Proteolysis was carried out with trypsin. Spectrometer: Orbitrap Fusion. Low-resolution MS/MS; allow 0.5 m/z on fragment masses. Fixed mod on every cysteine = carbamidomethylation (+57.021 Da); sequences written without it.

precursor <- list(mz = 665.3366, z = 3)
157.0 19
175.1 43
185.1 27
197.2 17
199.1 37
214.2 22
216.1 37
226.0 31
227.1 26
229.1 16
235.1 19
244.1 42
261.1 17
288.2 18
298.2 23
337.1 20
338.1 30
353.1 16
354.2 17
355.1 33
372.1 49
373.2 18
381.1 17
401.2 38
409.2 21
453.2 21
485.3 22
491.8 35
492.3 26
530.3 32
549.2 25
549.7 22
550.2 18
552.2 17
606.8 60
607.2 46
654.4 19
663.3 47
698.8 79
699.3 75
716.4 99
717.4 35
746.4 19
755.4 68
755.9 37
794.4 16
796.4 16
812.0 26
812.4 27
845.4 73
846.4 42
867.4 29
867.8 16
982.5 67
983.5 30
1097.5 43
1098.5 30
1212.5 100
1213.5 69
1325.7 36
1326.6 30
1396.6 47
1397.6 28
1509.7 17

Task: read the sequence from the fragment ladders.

The precursor at m/z 665.3366 with charge 3+ has a neutral mass of 1992.988 Da.

Take water plus a proton (19.018) as the start and read the y series from the C-terminus:
y1 175.1: +156.1 = R
y2 288.2: +113.1 = L/I
y3 401.2: +113.0 = L/I
y4 530.3: +129.1 = E
y5 716.4: +186.1 = W
y6 845.4: +129.0 = E
y7 982.5: +137.1 = H
y8 1097.5: +115.0 = D
y9 1212.5: +115.0 = D
y10 1325.7: +113.2 = L/I
y11 1396.6: +70.9 = A
y12 1509.7: +113.1 = L/I
From the last y ion to the whole peptide (MH+): 484.3 = a gap that this step does not resolve

Starting from a proton (1.007), the b series reads from the N-terminus:
b2 244.1: +243.1 = tentatively D + K/Q, or E + N, or G + W, or R + S, order unknown
b3 372.1: +128.0 = K/Q
b4 485.3: +113.2 = L/I

What the steps support is {243.1}(K/Q)LLALDDHEWELLR; they leave the rest open. Mass does not tell L from I, so L stands for either.

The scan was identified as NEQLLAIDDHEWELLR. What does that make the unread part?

243.1: NE, 243.086 by calculation
Calculated mass 1992.991 Da; observed 1992.988 Da.

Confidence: confident
Peak assignments:
ion	m/z
y1-18	157.0
y1	175.1
a2	216.1
b2-18	226.0
b2	244.1
y2	288.2
b3-17	355.1
b3	372.1
y3	401.2
b4	485.3
y7^2+	491.8
y4	530.3
y8^2+	549.2
y9^2+	606.8
y10-18^2+	654.4
y10^2+	663.3
y11^2+	698.8
y5	716.4
y5 13C	717.4
y12-18^2+	746.4
y12^2+	755.4
y13^2+	812.4
y6	845.4
y6 13C	846.4
y14-17^2+ or y14-18^2+	867.4
y7	982.5
y7 13C	983.5
y8	1097.5
y8 13C	1098.5
y9	1212.5
y9 13C	1213.5
y10	1325.7
y10 13C	1326.6
y11	1396.6
y11 13C	1397.6
y12	1509.7